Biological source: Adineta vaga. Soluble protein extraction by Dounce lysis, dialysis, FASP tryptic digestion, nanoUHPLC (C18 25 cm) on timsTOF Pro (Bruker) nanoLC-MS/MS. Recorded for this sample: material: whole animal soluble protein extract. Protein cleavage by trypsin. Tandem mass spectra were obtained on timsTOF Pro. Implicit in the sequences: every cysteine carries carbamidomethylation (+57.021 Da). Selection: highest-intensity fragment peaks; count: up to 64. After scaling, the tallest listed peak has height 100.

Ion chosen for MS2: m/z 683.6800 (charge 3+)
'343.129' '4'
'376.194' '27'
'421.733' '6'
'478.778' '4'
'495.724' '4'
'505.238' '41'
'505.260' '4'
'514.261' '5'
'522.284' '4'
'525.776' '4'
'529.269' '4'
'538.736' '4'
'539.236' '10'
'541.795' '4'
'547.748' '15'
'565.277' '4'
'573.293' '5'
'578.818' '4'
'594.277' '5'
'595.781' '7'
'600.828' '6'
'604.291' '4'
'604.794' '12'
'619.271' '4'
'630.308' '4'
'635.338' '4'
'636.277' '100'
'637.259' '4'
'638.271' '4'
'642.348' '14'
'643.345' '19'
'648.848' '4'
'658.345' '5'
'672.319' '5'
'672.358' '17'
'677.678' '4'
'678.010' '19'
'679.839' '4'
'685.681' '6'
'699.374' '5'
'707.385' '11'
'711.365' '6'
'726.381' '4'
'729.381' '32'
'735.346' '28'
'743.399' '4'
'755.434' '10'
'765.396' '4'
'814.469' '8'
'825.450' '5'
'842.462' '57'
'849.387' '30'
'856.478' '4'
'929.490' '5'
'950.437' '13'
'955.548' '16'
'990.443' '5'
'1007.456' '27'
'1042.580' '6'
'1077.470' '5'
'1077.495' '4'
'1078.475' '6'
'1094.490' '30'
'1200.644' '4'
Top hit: SLKEDVGLLSGTNVMEGSGR
Estimated probability: 99%
Modified residues: none; Error: -1.3 ppm; Explained intensity: 76%; Backbone bonds with an ion: 12 of 19; Protein match: Calcium-transporting ATPase (B3G3X4); Location: 242-261; Observed mass: 2048.018 Da; Order not fixed by the main ion series: S1-D5, G17-R20
Fragment assignments:
  636.277 y6
  842.462 b8
  505.238 y5
  729.381 b7
  1094.490 y11
  849.387 y8
  735.346 y7
  1007.456 y10
  376.194 y4
  678.010 p-NH3(3+)
  672.358 b6
  955.548 b9
  547.748 y11(2+)
  950.437 y9
  707.385 b14(2+)
  539.236 y11-NH3(2+)
  814.469 a8
  595.781 y12-NH3(2+)
  711.365 b7-H2O
  1042.580 b10
  1078.475 y11-NH3 M+1
  421.733 b8(2+)
  600.828 b12(2+)
  1077.470 y11-NH3
  573.293 b5
  495.724 y10-NH3(2+)
  648.848 b13-H2O(2+)
  677.678 p-H2O(3+)
  1200.644 b12
  604.291 y12(2+)
  541.795 b11-NH3(2+)